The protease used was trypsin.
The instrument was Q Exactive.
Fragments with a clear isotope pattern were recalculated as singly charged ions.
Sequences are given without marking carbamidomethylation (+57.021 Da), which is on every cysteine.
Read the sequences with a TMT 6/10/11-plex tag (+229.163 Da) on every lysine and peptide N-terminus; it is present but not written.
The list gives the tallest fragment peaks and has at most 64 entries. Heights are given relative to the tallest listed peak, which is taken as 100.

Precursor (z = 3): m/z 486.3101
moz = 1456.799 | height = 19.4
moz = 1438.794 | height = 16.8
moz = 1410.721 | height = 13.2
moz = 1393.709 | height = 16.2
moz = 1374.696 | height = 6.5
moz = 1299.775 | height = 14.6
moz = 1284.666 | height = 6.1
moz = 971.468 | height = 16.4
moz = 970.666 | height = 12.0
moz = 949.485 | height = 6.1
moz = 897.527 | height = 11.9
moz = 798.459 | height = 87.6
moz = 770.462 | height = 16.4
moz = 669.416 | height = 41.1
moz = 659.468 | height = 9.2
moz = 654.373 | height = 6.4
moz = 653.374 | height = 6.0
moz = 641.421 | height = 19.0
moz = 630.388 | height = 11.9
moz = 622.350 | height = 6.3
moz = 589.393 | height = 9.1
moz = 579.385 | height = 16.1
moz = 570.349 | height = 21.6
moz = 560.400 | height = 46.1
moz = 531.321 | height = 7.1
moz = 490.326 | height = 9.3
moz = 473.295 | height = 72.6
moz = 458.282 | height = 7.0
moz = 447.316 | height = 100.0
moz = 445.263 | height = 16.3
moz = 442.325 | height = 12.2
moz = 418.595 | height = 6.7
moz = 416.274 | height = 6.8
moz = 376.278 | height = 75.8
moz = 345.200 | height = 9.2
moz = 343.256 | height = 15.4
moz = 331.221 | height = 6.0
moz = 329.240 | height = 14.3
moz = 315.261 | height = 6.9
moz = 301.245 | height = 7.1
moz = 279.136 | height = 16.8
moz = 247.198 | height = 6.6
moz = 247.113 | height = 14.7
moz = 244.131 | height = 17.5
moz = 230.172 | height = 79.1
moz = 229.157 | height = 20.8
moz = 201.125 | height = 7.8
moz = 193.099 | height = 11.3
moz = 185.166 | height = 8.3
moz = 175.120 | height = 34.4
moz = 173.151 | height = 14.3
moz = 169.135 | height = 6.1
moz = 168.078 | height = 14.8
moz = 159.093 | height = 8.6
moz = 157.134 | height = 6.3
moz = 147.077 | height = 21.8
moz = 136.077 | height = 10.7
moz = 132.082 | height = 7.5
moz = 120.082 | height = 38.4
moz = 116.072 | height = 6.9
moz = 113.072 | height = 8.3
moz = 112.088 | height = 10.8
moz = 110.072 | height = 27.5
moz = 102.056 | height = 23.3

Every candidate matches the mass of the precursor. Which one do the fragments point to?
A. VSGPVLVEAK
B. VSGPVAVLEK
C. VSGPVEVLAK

VSGPVEVLAK, candidate C. Looking at matched b and y ions, we get 7 for A, 6 for B and 11 for C.

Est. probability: 0.99
Annotated peaks:
y1	376.278
y2	447.316
y3	560.400
y4	659.468
b1	329.240
b2	416.274
b3	473.295
b4	570.349
b5	669.416
b6	798.459
b7	897.527
a1	301.245
a5	641.421
a6	770.462
immonium E	102.056
intact tag	230.172